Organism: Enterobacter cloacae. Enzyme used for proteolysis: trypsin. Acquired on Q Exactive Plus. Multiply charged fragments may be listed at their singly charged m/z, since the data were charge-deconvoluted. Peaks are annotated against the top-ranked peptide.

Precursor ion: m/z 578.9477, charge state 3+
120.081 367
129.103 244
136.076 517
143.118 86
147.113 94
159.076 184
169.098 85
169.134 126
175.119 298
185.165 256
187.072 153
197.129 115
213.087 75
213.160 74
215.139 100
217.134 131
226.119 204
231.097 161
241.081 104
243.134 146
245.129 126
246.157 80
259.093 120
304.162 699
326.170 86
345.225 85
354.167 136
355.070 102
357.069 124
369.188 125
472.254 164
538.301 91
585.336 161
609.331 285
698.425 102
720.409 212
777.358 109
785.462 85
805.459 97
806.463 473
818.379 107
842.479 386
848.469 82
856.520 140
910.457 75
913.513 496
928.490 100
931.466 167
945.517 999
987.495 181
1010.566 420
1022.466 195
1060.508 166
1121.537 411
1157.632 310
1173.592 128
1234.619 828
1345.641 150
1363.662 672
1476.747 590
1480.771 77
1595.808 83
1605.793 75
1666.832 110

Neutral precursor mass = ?
Using (m/z − 1.00728) × 3, the mass is 1733.821 Da.

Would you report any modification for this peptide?
Modifications to report: none.

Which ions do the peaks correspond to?
- y1 +R, 175.12
- y2 +E, 304.16
- y8, 1022.47
- y9 +V, 1121.54
- y10 +L, 1234.62
- y11 +E, 1363.66
- y12 +L, 1476.75
- y13 +E, 1605.79
- b2 +EE, 259.09
- y11-H2O, 1345.64
- b2-H2O, 241.08
- b3-H2O, 354.17
- a2, 231.10
- immonium F, 120.08

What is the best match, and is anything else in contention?
EELELVRDQFGDER - very strong

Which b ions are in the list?
b2.

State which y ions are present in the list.
y1, y2, y8, y9, y10, y11, y12 and y13.

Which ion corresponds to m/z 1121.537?
m/z 1121.537 represents y9, namely the last 9 residues (VRDQFGDER), charge 1+.